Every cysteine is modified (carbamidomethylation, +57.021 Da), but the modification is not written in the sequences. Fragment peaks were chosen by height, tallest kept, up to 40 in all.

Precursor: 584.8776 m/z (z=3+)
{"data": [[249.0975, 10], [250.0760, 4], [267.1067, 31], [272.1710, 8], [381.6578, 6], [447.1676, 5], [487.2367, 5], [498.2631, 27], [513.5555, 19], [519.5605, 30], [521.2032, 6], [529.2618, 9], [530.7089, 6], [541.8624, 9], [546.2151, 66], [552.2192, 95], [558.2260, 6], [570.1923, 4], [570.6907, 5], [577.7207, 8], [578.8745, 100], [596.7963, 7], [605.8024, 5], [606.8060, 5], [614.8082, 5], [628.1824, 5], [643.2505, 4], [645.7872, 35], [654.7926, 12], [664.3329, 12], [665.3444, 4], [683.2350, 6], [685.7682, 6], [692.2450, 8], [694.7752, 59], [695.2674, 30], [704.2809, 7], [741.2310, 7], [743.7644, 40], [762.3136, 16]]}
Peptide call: EHPHS[Phospho]RS[Phospho]PS[Phospho]PEPR, probability 0.70
Peaks accounted for: b2-H2O+ 249.0975; b2+ 267.1067; y2+ 272.1710; y6++ 381.6578; b7-H3PO4++ 447.1676; y4+ 498.2631; y12+++ 541.8624; parent-H3PO4+++ 552.2192; y9-H3PO4++ 577.7207; parent-H2O+++ 578.8745; b9++ 628.1824; y6-H3PO4+ 664.3329; b11-H3PO4++ 692.2450; y11-H3PO4++ 694.7752; b11++ 741.2310; y11++ 743.7644; y6+ 762.3136

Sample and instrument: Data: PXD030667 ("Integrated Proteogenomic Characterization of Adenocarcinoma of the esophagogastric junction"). Sample species: Homo sapiens. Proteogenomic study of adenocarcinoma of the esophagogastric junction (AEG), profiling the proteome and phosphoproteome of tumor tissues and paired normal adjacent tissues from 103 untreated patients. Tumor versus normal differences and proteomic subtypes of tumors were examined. Protease used: trypsin. Mass spectrometer: autoflex.